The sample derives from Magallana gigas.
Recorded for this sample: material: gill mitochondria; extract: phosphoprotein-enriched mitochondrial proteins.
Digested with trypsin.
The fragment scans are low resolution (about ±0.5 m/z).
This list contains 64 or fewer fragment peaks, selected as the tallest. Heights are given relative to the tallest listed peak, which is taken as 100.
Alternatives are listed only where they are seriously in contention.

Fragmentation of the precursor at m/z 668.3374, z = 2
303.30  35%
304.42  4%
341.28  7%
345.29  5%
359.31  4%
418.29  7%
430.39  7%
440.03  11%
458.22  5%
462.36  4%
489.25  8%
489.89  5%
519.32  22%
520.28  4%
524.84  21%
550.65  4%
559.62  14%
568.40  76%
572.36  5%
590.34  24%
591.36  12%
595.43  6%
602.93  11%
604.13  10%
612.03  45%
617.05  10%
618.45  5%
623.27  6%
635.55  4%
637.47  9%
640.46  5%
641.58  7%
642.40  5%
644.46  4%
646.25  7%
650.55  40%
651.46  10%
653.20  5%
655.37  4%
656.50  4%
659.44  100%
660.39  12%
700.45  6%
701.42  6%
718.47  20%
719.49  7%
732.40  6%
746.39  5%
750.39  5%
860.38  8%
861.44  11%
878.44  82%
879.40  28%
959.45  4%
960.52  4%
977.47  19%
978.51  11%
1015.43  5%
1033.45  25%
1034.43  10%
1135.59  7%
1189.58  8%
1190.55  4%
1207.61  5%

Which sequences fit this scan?
LSSAVC(+57.02)QATDRK
Confidence: 99%
Alternatives: n/a

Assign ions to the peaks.
- 303.30: y2+
- 418.29: y3+
- 519.32: y4+
- 590.34: y5+
- 718.47: y6+
- 878.44: y7+
- 440.03: y7++
- 977.47: y8+
- 489.25: y8++
- 524.84: y9++
- 1135.59: y10+
- 568.40: y10++
- 612.03: y11++
- 359.31: b4+
- 458.22: b5+
- 618.45: b6+
- 746.39: b7+
- 1033.45: b10+
- 1189.58: b11+
- 572.36: y5-H2O+
- 700.45: y6-H2O+
- 701.42: y6-NH3+
- 860.38: y7-H2O+
- 861.44: y7-NH3+
- 959.45: y8-H2O+
- 960.52: y8-NH3+
- 602.93: y11-H2O++
- 341.28: b4-H2O+
- 1015.43: b10-H2O+
- 659.44: precursor-H2O++
- 520.28: y4+ 13C
- 591.36: y5+ 13C
- 719.49: y6+ 13C
- 879.40: y7+ 13C
- 978.51: y8+ 13C
- 1034.43: b10+ 13C
- 1190.55: b11+ 13C